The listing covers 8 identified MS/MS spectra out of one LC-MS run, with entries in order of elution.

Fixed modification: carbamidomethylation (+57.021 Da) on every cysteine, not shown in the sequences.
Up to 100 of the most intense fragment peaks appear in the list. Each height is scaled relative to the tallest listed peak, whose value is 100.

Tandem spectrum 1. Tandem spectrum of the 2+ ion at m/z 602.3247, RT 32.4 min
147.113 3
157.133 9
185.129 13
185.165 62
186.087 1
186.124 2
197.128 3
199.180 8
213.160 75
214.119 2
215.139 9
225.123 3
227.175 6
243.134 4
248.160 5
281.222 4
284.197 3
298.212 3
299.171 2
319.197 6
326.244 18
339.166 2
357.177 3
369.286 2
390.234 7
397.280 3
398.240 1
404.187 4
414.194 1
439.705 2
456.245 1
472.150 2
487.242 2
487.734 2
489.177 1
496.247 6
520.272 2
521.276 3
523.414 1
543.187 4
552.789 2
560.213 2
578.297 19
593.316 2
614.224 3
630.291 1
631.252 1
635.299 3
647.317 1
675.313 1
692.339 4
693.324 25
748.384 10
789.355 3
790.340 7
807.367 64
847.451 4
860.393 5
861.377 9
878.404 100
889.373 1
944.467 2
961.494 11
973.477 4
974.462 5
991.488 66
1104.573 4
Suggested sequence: VLIANN(deam)GMAATK 98%
Mods: deamidation on N6 | Formula: C51H90N14O17S | Bond coverage: 11 of 11 | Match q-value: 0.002 | From protein: Acetyl-CoA carboxylase ACC1 (ACC1, S8FE00) | Organism: Toxoplasma gondii
Annotated peaks: 147.113 (y1), 157.133 (internal IA-CO), 185.129 (internal IA), 185.165 (a2), 186.087 (internal AN), 199.180 (internal LI-CO), 213.160 (b2), 227.175 (internal LI), 248.160 (y2), 298.212 (internal LIA), 299.171 (internal IAN), 319.197 (y3), 326.244 (b3), 369.286 (a4), 390.234 (y4), 397.280 (b4), 404.187 (y8++), 439.705 (y9++), 487.242 (y10-H2O++), 487.734 (y10-NH3++), 496.247 (y10++), 521.276 (y5), 552.789 (y11++), 578.297 (y6), 593.316 (p-H2O++), 675.313 (y7-H2O), 693.324 (y7), 789.355 (y8-H2O), 790.340 (y8-NH3), 807.367 (y8), 860.393 (y9-H2O), 861.377 (y9-NH3), 878.404 (y9), 973.477 (y10-H2O), 974.462 (y10-NH3), 991.488 (y10), 1104.573 (y11)

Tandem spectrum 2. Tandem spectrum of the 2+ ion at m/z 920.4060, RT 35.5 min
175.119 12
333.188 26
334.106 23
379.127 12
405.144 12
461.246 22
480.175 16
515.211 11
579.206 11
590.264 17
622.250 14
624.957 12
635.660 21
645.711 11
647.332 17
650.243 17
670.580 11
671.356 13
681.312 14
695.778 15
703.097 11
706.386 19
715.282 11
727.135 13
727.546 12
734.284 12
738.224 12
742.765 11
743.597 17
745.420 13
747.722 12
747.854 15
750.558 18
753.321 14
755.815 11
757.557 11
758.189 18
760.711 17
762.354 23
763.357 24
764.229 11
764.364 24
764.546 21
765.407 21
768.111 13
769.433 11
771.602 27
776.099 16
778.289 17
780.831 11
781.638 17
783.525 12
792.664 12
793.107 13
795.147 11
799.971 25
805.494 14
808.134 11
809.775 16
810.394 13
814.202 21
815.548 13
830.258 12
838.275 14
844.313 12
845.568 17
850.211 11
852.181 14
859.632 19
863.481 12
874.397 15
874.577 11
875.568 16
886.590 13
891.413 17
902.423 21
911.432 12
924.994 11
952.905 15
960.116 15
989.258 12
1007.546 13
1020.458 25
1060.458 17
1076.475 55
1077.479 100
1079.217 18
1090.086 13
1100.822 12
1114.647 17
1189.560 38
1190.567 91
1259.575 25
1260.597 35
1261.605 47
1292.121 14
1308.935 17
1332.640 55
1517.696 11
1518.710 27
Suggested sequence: SSM(ox)GEAALGEQDWQASR at M+1 99%
Mods: oxidation on M3 | Formula: C74H115N23O30S | Bond coverage: 10 of 16 | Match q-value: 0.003 | From protein: Uncharacterized protein (TGME49_310170, A0A125YTK4) | Organism: Toxoplasma gondii
Annotated peaks: 175.119 (y1), 333.188 (y3), 379.127 (b4), 461.246 (y4), 515.211 (b6-CH4SO), 579.206 (b6), 622.250 (a7), 647.332 (y5), 650.243 (b7), 762.354 (y6), 763.357 (y6 isotope), 1076.475 (y9), 1077.479 (y9 isotope), 1189.560 (y10), 1190.567 (y10 isotope), 1260.597 (y11), 1261.605 (y11 isotope), 1517.696 (y14), 1518.710 (y14 isotope)

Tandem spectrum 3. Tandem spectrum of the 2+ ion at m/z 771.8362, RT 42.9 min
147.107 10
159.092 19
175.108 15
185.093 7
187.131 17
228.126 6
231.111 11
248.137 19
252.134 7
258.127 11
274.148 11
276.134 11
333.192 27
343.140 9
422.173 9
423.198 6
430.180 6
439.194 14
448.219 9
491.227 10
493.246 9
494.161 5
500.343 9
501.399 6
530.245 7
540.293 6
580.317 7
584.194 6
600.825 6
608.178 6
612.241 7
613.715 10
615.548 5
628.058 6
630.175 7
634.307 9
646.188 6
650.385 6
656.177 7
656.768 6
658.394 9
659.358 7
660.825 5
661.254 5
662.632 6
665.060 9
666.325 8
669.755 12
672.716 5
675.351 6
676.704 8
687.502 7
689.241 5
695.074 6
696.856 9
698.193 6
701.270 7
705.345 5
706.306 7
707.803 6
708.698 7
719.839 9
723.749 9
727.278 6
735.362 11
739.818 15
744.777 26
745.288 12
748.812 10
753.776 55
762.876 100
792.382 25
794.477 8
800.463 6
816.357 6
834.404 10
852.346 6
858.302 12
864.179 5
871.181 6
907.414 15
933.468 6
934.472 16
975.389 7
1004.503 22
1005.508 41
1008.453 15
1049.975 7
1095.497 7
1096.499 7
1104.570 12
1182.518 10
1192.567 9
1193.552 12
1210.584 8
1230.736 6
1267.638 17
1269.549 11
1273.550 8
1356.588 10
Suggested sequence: WSSSSTN(deam)GPFGMQR 90%
Mods: deamidation on N7 | Formula: C65H95N19O23S | Bond coverage: 8 of 13 | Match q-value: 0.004 | From protein: AP2 domain transcription factor AP2XI-2 (AP2XI2, A0A125YJB8) | Organism: Toxoplasma gondii
Annotated peaks: 159.092 (immonium W), 343.140 (b3-H2O), 430.180 (b4-H2O), 735.362 (y6), 792.382 (y7), 907.414 (y8), 1008.453 (y9), 1095.497 (y10), 1096.499 (y10 isotope), 1182.518 (y11), 1269.549 (y12), 1356.588 (y13)

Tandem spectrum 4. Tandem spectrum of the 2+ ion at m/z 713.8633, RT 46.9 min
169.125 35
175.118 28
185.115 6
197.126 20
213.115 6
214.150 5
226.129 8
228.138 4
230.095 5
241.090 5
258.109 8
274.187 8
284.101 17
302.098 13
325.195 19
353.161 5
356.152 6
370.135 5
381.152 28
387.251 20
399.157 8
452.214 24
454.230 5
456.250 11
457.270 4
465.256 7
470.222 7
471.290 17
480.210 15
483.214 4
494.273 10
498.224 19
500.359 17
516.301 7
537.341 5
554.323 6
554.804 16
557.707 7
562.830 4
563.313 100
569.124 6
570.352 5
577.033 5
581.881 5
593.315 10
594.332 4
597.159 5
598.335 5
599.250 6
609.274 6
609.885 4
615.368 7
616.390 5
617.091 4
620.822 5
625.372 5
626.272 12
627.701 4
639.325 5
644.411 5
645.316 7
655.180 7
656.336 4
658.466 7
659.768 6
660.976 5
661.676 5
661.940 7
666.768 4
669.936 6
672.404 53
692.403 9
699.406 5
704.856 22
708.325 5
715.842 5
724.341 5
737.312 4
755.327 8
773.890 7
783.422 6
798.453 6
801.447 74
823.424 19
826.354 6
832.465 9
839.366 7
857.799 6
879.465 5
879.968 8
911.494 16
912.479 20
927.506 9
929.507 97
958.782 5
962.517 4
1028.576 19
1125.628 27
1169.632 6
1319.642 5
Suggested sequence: EGDPVQQ(deam)GDLLVR 99%
Mods: deamidation on Q7 | Formula: C60H99N17O23 | Bond coverage: 9 of 12 | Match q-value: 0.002 | From protein: pyruvate carboxylase (TGME49_284190, S8F846) | Organism: Toxoplasma gondii
Annotated peaks: 175.118 (y1), 197.126 (internal PV), 258.109 (internal QQ(deam)), 274.187 (y2), 302.098 (b3), 399.157 (b4), 454.230 (internal PVQQ(deam)), 456.250 (y8-H2O++), 465.256 (y8++), 470.222 (a5), 480.210 (b5-H2O), 498.224 (b5), 500.359 (y4), 554.804 (y10-NH3++), 563.313 (y10++), 620.822 (y11++), 626.272 (b6), 672.404 (y6), 704.856 (p-H2O++), 737.312 (b7-H2O), 755.327 (b7), 783.422 (y7-H2O), 801.447 (y7), 911.494 (y8-H2O), 912.479 (y8-NH3), 929.507 (y8), 1028.576 (y9), 1125.628 (y10)

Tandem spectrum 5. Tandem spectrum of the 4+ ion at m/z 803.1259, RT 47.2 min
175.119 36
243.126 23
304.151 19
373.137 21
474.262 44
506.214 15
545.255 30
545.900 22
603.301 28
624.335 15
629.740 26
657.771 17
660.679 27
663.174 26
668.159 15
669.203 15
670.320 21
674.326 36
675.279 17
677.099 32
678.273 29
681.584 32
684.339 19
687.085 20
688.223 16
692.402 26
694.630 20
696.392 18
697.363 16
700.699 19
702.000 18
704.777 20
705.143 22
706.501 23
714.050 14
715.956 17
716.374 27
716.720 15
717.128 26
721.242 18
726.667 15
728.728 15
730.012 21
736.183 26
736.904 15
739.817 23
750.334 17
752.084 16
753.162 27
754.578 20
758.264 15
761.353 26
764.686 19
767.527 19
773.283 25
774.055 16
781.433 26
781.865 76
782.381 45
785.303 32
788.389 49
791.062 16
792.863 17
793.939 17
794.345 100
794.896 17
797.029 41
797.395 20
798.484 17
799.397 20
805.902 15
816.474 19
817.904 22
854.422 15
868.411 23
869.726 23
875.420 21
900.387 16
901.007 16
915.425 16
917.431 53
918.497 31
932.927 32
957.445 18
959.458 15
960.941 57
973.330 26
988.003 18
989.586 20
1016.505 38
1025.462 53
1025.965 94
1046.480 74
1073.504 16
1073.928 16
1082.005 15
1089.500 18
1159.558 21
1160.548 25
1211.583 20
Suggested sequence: RFQMKPEVTGTTADADDGELEENAEGLER at M+1 90%
Mods: none | Formula: C132H210N38O53S | Bond coverage: 7 of 28 | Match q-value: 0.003 | From protein: Uncharacterized protein (TGME49_293360, A0A125YR47) | Organism: Toxoplasma gondii
Annotated peaks: 175.119 (y1), 474.262 (y4), 764.686 (b21+++), 788.389 (y7), 917.431 (y8), 960.941 (b18++), 1025.462 (b19++), 1025.965 (b19++ isotope), 1046.480 (y9), 1082.005 (b20++), 1159.558 (y10)

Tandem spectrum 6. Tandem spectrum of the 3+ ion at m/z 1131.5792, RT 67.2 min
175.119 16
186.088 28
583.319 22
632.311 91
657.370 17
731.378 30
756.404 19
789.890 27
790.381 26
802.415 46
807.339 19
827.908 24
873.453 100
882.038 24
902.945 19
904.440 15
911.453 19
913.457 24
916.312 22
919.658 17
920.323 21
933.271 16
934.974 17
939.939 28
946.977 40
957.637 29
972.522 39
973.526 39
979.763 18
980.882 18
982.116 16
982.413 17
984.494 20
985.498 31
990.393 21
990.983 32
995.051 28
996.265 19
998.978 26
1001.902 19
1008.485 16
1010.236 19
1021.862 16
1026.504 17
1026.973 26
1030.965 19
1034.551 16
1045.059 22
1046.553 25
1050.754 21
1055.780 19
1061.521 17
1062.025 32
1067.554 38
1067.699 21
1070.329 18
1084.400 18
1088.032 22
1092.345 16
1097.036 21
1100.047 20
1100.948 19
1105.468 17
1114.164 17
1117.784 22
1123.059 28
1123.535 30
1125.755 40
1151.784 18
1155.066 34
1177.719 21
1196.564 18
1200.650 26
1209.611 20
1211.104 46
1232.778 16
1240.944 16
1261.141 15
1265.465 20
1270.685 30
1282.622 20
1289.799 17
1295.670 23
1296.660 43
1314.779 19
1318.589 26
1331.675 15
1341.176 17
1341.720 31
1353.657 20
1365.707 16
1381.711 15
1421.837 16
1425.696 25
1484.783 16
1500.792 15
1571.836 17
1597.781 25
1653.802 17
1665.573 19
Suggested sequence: ATTRPSAAPMPSNAATAGPAASAAANLVAAVSQQNR at M+1 90%
Mods: none | Formula: C140H235N47O49S | Bond coverage: 15 of 35 | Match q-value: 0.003 | From protein: Uncharacterized protein (TGME49_299250, A0A125YUL4) | Organism: Toxoplasma gondii
Annotated peaks: 175.119 (y1), 632.311 (y5), 731.378 (y6), 756.404 (b8), 789.890 (b17-H2O++), 790.381 (b17-NH3++), 802.415 (y7), 873.453 (y8), 911.453 (b20++), 972.522 (y9), 973.526 (y9 isotope), 984.494 (b10), 985.498 (b10 isotope), 1046.553 (y23-H2O++), 1061.521 (b24++), 1062.025 (b24++ isotope), 1088.032 (b25-H2O++), 1097.036 (b25++), 1261.141 (y27-H2O++), 1270.685 (y12), 1282.622 (b13), 1341.720 (y13), 1353.657 (b14), 1653.802 (b18)

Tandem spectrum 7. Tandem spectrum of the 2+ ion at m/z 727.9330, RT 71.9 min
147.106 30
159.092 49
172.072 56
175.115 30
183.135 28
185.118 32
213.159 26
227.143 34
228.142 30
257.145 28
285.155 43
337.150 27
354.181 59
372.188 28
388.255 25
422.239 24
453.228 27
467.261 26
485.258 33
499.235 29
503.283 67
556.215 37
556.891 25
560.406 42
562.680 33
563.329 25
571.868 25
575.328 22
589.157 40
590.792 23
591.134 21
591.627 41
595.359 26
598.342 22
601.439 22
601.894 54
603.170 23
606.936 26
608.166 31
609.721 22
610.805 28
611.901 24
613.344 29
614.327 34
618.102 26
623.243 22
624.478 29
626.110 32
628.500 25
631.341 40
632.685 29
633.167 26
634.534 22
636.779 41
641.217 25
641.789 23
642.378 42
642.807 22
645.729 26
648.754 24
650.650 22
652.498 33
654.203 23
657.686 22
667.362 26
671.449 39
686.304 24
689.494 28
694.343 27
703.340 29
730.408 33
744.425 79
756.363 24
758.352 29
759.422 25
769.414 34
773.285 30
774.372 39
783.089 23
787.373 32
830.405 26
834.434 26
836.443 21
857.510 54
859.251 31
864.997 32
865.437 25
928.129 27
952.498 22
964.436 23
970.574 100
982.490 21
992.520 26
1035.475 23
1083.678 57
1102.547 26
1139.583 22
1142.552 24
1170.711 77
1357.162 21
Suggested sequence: GNISILLLQN(deam)GLAK 99%
Mods: deamidation on N10 | Formula: C65H115N17O20 | Bond coverage: 8 of 13 | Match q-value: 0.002 | From protein: Nuclease and tudor domain-containing protein (SND1, A0A125YS68) | Organism: Toxoplasma gondii
Annotated peaks: 172.072 (b2), 285.155 (b3), 354.181 (b4-H2O), 372.188 (b4), 388.255 (y4), 467.261 (b5-H2O), 503.283 (y5), 631.341 (y6), 744.425 (y7), 857.510 (y8), 1083.678 (y10), 1170.711 (y11)

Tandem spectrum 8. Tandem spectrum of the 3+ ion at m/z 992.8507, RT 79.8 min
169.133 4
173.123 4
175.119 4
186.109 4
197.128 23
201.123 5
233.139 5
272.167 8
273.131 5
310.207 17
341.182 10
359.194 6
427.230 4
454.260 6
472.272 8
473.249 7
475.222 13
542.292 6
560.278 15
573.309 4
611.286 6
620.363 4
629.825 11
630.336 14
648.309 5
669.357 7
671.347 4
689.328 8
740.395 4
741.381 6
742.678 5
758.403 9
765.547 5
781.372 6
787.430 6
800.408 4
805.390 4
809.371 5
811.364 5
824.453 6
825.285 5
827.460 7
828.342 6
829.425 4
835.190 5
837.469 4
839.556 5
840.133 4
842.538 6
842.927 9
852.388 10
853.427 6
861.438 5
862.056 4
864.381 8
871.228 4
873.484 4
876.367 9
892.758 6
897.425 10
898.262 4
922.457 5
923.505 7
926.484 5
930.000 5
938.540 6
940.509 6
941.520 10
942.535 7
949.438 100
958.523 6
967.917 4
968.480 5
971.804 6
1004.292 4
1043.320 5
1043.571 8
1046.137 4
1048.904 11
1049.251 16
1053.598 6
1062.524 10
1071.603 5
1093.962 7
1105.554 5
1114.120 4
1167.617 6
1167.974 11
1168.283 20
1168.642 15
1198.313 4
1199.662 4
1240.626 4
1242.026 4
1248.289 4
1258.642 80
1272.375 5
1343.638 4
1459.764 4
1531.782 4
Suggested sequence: SLSALTNASLLQGSSSSLPVLPYESPNSR at M+1 99%
Mods: none | Formula: C128H211N35O46 | Bond coverage: 15 of 28 | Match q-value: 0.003 | From protein: 3' exoribonuclease family, domain 1 domain-containing protein (TGME49_319650, A0A125YRQ6) | Organism: Toxoplasma gondii
Annotated peaks: 169.133 (internal PV-CO), 175.119 (y1), 197.128 (internal PV), 201.123 (b2), 341.182 (b4-H2O), 359.194 (b4), 454.260 (b5-H2O), 472.272 (b5), 473.249 (y4), 475.222 (y8++), 560.278 (y5), 629.825 (y11++), 669.357 (b7-H2O), 689.328 (y6), 740.395 (b8-H2O), 741.381 (b8-NH3), 758.403 (b8), 852.388 (y7), 940.509 (b10-H2O), 941.520 (b10-H2O isotope), 949.438 (y8), 958.523 (b10), 1053.598 (b11-H2O), 1062.524 (y9), 1071.603 (b11), 1199.662 (b12), 1240.626 (y11-H2O), 1258.642 (y11)

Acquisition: Sampled organism(s): Toxoplasma gondii ME49. Proximity-labelling proteomics in Toxoplasma gondii to map protein neighbourhoods of the inner conoid. CF5-TurboID samples were compared with cytosolic TurboID controls, and N- and C-terminal ICAT TurboID fusions were compared with matching controls, with two to three biological replicates each. Enzyme used for proteolysis: trypsin.